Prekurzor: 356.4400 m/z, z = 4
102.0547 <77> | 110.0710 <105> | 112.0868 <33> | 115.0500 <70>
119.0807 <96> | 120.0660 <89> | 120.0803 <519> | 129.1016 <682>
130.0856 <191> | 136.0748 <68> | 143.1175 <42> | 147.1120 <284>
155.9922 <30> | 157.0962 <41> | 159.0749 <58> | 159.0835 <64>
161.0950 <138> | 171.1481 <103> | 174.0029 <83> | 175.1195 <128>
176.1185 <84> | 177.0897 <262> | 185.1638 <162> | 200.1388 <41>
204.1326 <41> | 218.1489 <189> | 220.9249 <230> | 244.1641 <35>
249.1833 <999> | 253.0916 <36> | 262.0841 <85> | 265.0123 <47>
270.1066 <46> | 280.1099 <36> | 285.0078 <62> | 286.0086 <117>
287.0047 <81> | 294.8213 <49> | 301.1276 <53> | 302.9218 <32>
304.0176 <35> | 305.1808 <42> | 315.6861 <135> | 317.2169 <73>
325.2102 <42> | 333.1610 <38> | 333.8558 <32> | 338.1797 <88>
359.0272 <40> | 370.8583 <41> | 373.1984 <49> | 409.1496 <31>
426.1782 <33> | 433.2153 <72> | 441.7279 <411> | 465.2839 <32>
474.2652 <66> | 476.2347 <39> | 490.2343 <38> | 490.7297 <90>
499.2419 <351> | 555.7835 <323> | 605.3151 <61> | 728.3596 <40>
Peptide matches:
1. GGVVIDHDRPTTR: 99%
Modifications: none; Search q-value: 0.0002; Source protein: D-beta-D-heptose 7-phosphate kinase, domain I of bifunctional protein HldE (rfaEa, A0A0K2GFG7); Neutral mass: 1421.731 Da; Stretches of unproven order: P10-T12
Assigned peaks: 175.1195: y1, 474.2652: y4, 315.6861: y5²⁺, 373.1984: y6²⁺, 441.7279: y7²⁺, 294.8213: y7³⁺, 499.2419: y8²⁺, 333.1610: y8³⁺, 555.7835: y9²⁺, 370.8583: y9³⁺, 605.3151: y10²⁺, 115.0500: b2, 728.3596: y6-NH3, 433.2153: y7-NH3²⁺, 490.2343: y8-H2O²⁺, 490.7297: y8-NH3²⁺, 110.0710: Imm-H, 112.0868: Imm-R-NH3

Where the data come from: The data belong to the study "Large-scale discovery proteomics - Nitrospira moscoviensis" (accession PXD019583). The sample material stems from Nitrospira moscoviensis. The sample: run type: fraction series; strain: M-1; genome: NZ_CP011801.1; material: cells; medium: NOB mineral salts medium with nitrite; setting: membrane bioreactor, steady state; extract: soluble protein fraction, high pH reversed-phase fractionated; fraction: high pH fraction 2. Enzyme: trypsin. Measured on Q Exactive.